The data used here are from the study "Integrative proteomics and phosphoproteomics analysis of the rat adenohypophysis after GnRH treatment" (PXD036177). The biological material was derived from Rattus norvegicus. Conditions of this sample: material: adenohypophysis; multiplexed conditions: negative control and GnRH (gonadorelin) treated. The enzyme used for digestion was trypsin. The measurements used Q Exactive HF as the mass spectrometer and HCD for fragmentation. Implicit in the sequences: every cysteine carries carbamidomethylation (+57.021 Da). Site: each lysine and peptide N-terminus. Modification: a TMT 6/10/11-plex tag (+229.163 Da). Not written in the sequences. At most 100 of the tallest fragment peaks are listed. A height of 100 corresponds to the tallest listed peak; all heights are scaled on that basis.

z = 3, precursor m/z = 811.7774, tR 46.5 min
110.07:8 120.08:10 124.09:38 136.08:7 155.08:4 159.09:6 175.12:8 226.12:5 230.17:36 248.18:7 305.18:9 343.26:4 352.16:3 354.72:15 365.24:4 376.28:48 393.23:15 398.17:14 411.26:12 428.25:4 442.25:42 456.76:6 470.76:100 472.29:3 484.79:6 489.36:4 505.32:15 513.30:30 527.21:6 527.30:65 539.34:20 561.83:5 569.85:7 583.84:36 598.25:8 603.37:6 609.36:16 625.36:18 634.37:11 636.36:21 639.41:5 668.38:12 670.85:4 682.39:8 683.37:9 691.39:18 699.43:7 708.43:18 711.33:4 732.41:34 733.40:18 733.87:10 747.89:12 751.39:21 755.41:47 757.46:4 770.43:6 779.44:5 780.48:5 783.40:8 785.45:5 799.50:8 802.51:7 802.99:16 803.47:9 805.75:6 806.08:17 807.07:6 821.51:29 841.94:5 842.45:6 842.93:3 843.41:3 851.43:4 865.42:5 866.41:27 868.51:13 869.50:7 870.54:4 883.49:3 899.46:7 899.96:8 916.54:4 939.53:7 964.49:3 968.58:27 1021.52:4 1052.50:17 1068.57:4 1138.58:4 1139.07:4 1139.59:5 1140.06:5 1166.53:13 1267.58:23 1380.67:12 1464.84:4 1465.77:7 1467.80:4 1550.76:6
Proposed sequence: LEHVIFPGAGDEAISEYK (confidence 0.99)
Modifications: only the fixed ones
Elemental formula: C106[13C]8H175N23[15N]2O33
Calculated monoisotopic mass: 2432.2993 Da
Precursor error: +4.5 ppm
Order not shown by the fragments: P7-G8, A9-D11, A13-I14
Labelled peaks:
- 110.07: Imm-H
- 120.08: Imm-F
- 136.08: Imm-Y
- 226.12: int. PGA
- 230.17: cleaved tag
- 305.18: b3++
- 343.26: b1+
- 354.72: b4++
- 376.28: y1+
- 398.17: int. PGAGD
- 411.26: b5++
- 472.29: b2+
- 484.79: b6++
- 527.21: int. PGAGDE
- 539.34: y2+
- 561.83: b8++
- 609.36: b3+
- 668.38: y3+
- 683.37: b11++
- 708.43: b4+
- 747.89: b12++
- 755.41: y4+
- 821.51: b5+
- 939.53: y6+
- 968.58: b6+
- 1068.57: y7+